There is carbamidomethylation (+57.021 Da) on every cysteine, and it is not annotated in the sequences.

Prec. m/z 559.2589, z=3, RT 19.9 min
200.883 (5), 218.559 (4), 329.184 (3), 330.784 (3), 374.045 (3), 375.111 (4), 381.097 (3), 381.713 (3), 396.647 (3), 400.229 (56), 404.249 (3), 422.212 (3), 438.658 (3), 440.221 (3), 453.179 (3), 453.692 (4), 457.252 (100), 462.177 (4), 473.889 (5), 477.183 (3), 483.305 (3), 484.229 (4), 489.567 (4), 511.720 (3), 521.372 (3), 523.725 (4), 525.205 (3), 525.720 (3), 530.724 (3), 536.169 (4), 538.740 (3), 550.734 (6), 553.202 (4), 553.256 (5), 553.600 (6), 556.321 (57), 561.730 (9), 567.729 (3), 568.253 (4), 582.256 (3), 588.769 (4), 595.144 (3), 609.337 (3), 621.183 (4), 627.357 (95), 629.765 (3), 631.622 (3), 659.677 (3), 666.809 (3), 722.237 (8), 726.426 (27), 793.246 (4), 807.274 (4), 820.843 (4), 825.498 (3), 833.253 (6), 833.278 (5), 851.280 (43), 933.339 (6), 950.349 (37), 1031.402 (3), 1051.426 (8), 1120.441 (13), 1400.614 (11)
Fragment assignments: y4 400.229, y5 457.252, y6 556.321, y7 627.357, y8 726.426, y9 825.498, b4 536.169, b6 722.237, b7 851.280, b8 950.349, b9^2+ 525.205, b10 1120.441, y5-17 440.221, b7-18 833.253, b9-18 1031.402, b12-18^2+ 629.765, prec-18^3+ 553.256
Peptide: EKPQEGEVVAVGPGAR plus an iron(III) ion in place of three protons (+52.911 Da), site not determined
Posterior probability: 0.90
Runners-up: none found
Observed mass: 1674.755 Da

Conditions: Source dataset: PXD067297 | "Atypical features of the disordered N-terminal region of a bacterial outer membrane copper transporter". Sample species: Caulobacter vibrioides NA1000. Recorded for this sample: strain: NA1000; medium: PYE. Protease for the digest: trypsin. The mass spectrometer was timsTOF Pro.